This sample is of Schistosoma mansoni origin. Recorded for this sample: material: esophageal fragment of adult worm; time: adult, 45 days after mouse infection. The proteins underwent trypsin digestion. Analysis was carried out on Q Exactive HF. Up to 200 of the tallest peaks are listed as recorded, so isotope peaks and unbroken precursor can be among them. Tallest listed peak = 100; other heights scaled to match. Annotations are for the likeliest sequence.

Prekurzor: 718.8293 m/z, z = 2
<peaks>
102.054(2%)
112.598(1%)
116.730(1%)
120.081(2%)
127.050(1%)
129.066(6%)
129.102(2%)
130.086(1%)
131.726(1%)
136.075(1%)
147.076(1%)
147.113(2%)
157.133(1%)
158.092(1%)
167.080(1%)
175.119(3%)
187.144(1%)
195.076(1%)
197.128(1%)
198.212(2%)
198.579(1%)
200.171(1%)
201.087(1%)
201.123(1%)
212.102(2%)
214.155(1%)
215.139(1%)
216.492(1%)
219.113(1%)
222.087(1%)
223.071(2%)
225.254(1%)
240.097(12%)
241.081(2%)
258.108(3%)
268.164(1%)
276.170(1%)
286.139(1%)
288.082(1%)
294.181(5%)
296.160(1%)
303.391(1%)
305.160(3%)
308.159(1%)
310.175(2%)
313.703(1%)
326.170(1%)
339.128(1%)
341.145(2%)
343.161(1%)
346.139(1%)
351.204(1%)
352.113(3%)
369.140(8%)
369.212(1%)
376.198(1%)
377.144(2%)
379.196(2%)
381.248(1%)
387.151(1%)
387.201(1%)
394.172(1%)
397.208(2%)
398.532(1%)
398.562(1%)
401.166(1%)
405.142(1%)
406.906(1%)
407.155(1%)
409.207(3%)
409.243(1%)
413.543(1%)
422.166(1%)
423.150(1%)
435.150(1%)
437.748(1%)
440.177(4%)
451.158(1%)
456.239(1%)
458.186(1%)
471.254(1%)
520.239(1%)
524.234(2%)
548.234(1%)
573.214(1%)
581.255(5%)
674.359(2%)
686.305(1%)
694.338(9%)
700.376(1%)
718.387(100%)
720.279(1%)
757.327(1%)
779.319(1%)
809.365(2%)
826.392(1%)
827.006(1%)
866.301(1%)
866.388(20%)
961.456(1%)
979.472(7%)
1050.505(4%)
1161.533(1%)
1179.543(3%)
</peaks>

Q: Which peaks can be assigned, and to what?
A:
  147.113 y1
  294.181 y2
  409.207 y3
  524.234 y4
  581.255 y5
  694.338 y6
  809.365 y7
  866.388 y8
  979.472 y9
  1050.505 y10
  1179.543 y11
  258.108 b2
  387.151 b3
  458.186 b4
  129.102 y1-H2O
  130.086 y1-NH3
  276.170 y2-H2O
  961.456 y9-H2O
  1161.533 y11-H2O
  240.097 b2-H2O
  241.081 b2-NH3
  369.140 b3-H2O
  440.177 b4-H2O
  102.054 a1
  201.087 internal EA
  286.139 internal LGD
  288.082 internal GDD
  343.161 internal GDLG
  401.166 internal DLGD
  435.150 internal GDDF
  120.081 immonium F

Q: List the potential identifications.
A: EQEALGDLGDDFK (prob. 99%)

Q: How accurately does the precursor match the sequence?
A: The calculated m/z is 718.8306, so the error is -1.8 ppm.

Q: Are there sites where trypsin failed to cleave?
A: It has none.

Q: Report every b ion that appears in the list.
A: b2, b3 and b4.

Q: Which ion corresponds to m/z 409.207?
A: The peak at m/z 409.207 is the ion y3, which here means the last 3 residues (DFK), charge 1+.